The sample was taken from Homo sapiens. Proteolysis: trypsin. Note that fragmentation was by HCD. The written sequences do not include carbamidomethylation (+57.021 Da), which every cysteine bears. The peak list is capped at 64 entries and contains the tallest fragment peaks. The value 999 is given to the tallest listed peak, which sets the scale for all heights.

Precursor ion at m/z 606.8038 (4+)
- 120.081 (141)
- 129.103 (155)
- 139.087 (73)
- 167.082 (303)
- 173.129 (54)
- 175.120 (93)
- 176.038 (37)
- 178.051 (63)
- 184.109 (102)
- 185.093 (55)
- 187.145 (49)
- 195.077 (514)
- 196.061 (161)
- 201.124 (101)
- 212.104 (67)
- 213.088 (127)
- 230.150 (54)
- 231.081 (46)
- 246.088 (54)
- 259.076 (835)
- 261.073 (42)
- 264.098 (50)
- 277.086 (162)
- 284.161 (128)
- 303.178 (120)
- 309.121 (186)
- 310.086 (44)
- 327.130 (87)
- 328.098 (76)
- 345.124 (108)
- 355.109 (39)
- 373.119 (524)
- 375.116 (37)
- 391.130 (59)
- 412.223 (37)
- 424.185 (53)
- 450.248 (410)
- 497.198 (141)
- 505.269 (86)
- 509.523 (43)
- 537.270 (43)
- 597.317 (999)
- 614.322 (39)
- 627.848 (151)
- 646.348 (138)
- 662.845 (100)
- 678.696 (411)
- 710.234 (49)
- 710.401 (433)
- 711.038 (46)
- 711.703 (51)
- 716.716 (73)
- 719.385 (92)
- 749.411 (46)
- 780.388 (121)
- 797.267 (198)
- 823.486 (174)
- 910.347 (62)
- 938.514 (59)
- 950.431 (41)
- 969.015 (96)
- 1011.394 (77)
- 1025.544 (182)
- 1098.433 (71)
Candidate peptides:
1. EM(ox)NPPDNIKDTKSDIIFFQR (secure, 99%)
Modifications: oxidation on M2
Elemental formula: C106H166N28O35S
Monoisotopic mass: 2423.1791 Da
Mass error: +2.9 ppm
Protein match: Interleukin-18 (IL18, Q14116)
Protein positions: 121-140
Stretches of unproven order: E1-M2, P5-I8, K9-D10, T11-K12
Annotated peaks: 597.32 -> y4, 259.08 -> b2-H2O, 373.12 -> b3-H2O, 710.40 -> y5, 678.70 -> y17 3+, 450.25 -> y3, 1025.54 -> y8, 823.49 -> y6, 277.09 -> b2, 627.85 -> y10 2+, 120.08 -> imm(F), 646.35 -> y16 3+, 213.09 -> b2-CH4SO, 303.18 -> y2, 184.11 -> NP-CO internal, 969.02 -> y16 2+, 175.12 -> y1, 327.13 -> b3-CH4SO, 716.72 -> y18 3+, 212.10 -> NP internal, 391.13 -> b3, 938.51 -> y7, 230.15 -> TK internal, 424.19 -> b4-CH4SO, 749.41 -> y12 2+, 537.27 -> PPDNI internal